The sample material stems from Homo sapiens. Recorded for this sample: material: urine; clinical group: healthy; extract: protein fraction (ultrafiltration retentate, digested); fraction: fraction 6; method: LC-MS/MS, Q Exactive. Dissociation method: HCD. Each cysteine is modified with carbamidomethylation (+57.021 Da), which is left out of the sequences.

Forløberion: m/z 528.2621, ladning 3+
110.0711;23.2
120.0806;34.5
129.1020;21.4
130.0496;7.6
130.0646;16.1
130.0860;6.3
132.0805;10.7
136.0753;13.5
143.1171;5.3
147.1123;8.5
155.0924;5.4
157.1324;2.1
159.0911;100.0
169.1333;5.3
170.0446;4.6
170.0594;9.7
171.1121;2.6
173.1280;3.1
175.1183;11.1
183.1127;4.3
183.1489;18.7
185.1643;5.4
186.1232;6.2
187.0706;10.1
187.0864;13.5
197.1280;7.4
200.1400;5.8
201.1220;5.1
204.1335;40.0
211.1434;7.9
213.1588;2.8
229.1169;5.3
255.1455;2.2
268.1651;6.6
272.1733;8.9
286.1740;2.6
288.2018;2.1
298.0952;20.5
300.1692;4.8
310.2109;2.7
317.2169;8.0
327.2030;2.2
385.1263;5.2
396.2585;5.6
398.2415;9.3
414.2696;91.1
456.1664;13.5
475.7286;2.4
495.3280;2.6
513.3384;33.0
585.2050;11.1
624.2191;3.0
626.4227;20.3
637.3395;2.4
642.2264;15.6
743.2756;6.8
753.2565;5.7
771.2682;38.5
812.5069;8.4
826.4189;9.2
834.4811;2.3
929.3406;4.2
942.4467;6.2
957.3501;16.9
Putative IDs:
#1 HCSAEGEWLVPIGK | 99%
Elemental formula: C70H107N19O21S | Calculated mass: 1581.7610 Da | Error: +2.2 ppm | Share of listed intensity explained: 76% | Cleavages seen: 12 of 13
Annotation: 147.1123 [y1], 204.1335 [y2], 317.2169 [y3], 414.2696 [y4], 513.3384 [y5], 626.4227 [y6], 812.5069 [y7], 298.0952 [b2], 385.1263 [b3], 456.1664 [b4], 585.2050 [b5], 642.2264 [b6], 771.2682 [b7], 957.3501 [b8], 129.1020 [y1-H2O], 130.0860 [y1-NH3], 186.1232 [y2-H2O], 396.2585 [y4-H2O], 398.2415 [y7-NH3^2], 624.2191 [b6-H2O], 753.2565 [b7-H2O], 743.2756 [a7], 143.1171 [IG-CO internal], 169.1333 [VP-CO internal], 171.1121 [IG internal], 183.1489 [PI-CO internal], 185.1643 [LV-CO internal], 187.0706 [EG internal], 197.1280 [VP internal], 211.1434 [PI internal], 213.1588 [LV internal], 268.1651 [PIG internal], 272.1733 [WL-CO internal], 300.1692 [WL internal], 310.2109 [LVP internal], 110.0711 [H immonium], 159.0911 [W immonium]